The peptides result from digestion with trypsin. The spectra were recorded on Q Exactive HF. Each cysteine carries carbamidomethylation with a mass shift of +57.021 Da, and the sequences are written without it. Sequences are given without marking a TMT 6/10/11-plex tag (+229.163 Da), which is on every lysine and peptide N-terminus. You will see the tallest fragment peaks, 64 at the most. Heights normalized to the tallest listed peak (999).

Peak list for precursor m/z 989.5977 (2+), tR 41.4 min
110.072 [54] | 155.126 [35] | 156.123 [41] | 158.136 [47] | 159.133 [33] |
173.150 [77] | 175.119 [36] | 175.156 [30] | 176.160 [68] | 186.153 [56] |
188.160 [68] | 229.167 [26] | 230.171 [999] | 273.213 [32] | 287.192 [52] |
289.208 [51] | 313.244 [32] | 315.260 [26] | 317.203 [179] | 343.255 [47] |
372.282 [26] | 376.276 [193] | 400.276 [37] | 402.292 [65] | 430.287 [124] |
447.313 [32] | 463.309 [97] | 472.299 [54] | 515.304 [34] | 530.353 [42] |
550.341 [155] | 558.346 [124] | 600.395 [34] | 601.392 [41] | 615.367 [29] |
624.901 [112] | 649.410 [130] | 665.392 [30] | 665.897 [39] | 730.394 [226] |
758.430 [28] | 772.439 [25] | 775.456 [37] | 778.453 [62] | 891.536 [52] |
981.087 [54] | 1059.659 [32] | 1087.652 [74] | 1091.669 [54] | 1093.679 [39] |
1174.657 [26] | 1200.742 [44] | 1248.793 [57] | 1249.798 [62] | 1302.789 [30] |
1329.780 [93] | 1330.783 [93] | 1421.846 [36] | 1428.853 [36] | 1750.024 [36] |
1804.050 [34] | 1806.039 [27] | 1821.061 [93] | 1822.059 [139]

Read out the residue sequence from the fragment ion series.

The precursor at m/z 989.5977 with charge 2+ has a neutral mass of 1977.181 Da.

y ladder from the C-terminus, baseline water + proton = 19.018:
y1 376.276: +357.258 = K(+229.16)
y2 463.309: +87.033 = S
y3 550.341: +87.032 = S
y4 649.410: +99.069 = V
y5 778.453: +129.043 = E
y6 891.536: +113.083 = L/I
y7 1248.793: +357.257 = K(+229.16)
Final y -> MH+: 729.40 = a gap, left open

Stepping through the b ions from the N-terminus, beginning from a proton (1.007):
b1 317.203: +316.196 = S with the terminal +229.16
b2 430.287: +113.084 = L/I
b3 558.346: +128.059 = Q
b4 615.367: +57.021 = G
b5 730.394: +115.027 = D
b6 1087.652: +357.258 = K(+229.16)
b7 1200.742: +113.090 = L/I
b8 1329.780: +129.038 = E
b9 1428.853: +99.073 = V
Between the last b ion and the whole peptide (MH+ - H2O): 531.32 = a gap, left open

The matched sequence, SLQGDKLEVSSK, has a theoretical mass of 1977.171 Da. Caveat: nothing in these steps tells L from I.

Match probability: 99%
Peak labels:
- whole tag, 230.171
- a1, 289.208
- b1, 317.203
- y1, 376.276
- a2, 402.292
- b2, 430.287
- y2, 463.309
- a3, 530.353
- y3, 550.341
- b3, 558.346
- internal KLE, 600.395
- b4, 615.367
- y7(2+), 624.901
- y4, 649.410
- b8(2+), 665.392
- b8(2+) 13C, 665.897
- b5, 730.394
- y5, 778.453
- y6, 891.536
- precursor-NH3(2+), 981.087
- a6, 1059.659
- b6, 1087.652
- b7, 1200.742
- y7, 1248.793
- y7 13C, 1249.798
- b8, 1329.780
- b8 13C, 1330.783
- b9, 1428.853